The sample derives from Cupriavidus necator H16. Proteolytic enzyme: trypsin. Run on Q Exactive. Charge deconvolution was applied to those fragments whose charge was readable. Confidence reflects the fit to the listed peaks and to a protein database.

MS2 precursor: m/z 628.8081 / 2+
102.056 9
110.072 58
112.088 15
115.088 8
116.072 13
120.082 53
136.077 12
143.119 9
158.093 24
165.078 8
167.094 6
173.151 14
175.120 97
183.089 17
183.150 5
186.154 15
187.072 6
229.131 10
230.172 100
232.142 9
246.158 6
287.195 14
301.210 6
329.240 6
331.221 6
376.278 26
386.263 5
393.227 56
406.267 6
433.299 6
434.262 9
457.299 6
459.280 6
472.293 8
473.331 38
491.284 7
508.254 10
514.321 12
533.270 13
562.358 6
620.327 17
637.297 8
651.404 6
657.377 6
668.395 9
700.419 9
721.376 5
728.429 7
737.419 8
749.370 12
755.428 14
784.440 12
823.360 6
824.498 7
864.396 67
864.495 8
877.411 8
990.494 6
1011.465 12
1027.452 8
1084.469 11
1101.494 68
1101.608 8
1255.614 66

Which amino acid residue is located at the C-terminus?
It is arginine (R).

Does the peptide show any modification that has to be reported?
Affirmative: a TMT 6/10/11-plex tag on the N-terminus.

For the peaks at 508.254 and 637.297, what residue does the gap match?
The gap amounts to 129.043; the matching residue is glutamate (E) at residue mass 129.043.

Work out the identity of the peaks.
230.17 [whole tag], 175.12 [y1], 864.40 [b6], 393.23 [y3], 120.08 [F immonium], 158.09 [y1-NH3], 620.33 [b4], 112.09 [R-NH3 immonium], 287.20 [b1], 749.37 [b5], 1011.47 [b7], 508.25 [y4], 229.13 [y2-NH3], 102.06 [E immonium], 434.26 [b2], 637.30 [y5], 491.28 [b3], 246.16 [y2], 823.36 [y7], 406.27 [a2], 721.38 [a5]

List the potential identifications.
[TMT6plex]-GFGEEDFAR
Conf.: almost certain

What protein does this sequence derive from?
Predicted sugar phosphate isomerase involved in capsule formation (gutQ, Q0KEN0), residues 187 to 195 (not unique: other genes encoding it, 1).

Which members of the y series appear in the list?
y1, y2, y3, y4, y5 and y7.

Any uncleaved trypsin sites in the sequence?
It has none.